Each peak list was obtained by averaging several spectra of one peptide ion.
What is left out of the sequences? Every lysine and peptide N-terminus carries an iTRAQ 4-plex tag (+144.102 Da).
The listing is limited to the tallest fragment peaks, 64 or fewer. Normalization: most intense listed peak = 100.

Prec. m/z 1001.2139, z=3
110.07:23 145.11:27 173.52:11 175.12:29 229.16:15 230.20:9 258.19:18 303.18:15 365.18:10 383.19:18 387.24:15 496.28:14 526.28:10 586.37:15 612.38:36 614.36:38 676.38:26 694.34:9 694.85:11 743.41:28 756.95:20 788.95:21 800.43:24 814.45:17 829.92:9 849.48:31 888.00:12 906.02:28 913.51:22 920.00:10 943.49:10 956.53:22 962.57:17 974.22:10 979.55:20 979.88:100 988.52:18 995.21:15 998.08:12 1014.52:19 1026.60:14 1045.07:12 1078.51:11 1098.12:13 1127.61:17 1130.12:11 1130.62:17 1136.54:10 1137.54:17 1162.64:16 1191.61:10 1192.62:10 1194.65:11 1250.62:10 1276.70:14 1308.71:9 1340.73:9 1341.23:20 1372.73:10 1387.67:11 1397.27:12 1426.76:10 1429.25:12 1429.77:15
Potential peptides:
#1 IENIEGIIHFDKILAESDGIM[+15.9949]IAR, probability 99%
Calculated monoisotopic mass: 3000.6198 Da
Cleavages seen: 15 of 23
Assignments: Imm-H = 110.07; tag ion = 145.11; y1 = 175.12; a1 = 230.20; b1 = 258.19; b2 = 387.24; a4 = 586.37; y6-CH4SO = 612.38; b4 = 614.36; y6 = 676.38; b5 = 743.41; y13-CH4SO++ = 756.95; y13++ = 788.95; b6 = 800.43; y8-CH4SO = 814.45; b12++ = 849.48; y15-CH4SO++ = 888.00; b13++ = 906.02; b7 = 913.51; y15++ = 920.00; y9-CH4SO = 943.49; y16-CH4SO++ = 956.53; b14++ = 962.57; precursor-CH4SO+++ = 979.88; y16++ = 988.52; precursor-H2O+++ = 995.21; b15++ = 998.08; y10-CH4SO = 1014.52; b8 = 1026.60; y17++ = 1045.07; y10 = 1078.51; y19-CH4SO++ = 1098.12; y11-CH4SO = 1127.61; y19++ = 1130.12; y19++ isotope = 1130.62; y20-CH4SO++ = 1162.64; y11 = 1191.61; y11 isotope = 1192.62; y20++ = 1194.65; y23-CH4SO++ = 1340.73; y23-CH4SO++ isotope = 1341.23; y23++ = 1372.73

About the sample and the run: The material is from Plasmodium falciparum. Note that fragmentation was by HCD.